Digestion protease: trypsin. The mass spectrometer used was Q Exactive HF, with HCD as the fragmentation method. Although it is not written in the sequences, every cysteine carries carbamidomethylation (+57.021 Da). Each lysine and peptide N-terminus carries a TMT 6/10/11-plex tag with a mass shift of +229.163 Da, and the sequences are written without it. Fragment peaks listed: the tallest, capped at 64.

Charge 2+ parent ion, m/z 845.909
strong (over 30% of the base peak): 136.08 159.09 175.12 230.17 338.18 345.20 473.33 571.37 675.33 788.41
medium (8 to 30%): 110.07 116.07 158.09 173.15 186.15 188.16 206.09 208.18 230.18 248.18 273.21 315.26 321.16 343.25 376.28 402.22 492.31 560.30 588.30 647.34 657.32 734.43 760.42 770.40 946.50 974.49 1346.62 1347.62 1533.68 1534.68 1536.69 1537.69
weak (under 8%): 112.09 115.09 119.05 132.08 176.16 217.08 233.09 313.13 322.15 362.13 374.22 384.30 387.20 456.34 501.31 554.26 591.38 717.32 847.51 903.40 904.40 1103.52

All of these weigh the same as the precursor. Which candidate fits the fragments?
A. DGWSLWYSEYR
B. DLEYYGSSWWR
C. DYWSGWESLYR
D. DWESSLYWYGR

Answer: A, DGWSLWYSEYR. Counting the matched b and y ions gives 13 for A, 3 for B, 4 for C and 3 for D.

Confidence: 99%
Peak identities: 175.12 (y1), 338.18 (y2), 554.26 (y4), 717.32 (y5), 903.40 (y6), 1103.52 (y8), 1346.62 (y10), 345.20 (b1), 402.22 (b2), 588.30 (b3), 675.33 (b4), 788.41 (b5), 974.49 (b6), 158.09 (y1-NH3), 321.16 (y2-NH3), 657.32 (b4-H2O), 770.40 (b5-H2O), 374.22 (a2), 560.30 (a3), 647.34 (a4), 760.42 (a5), 946.50 (a6), 217.08 (SE internal), 387.20 (WSL internal), 112.09 (imm. R-NH3), 136.08 (imm. Y), 159.09 (imm. W), 230.17 (whole tag), 904.40 (y6+i), 1347.62 (y10+i)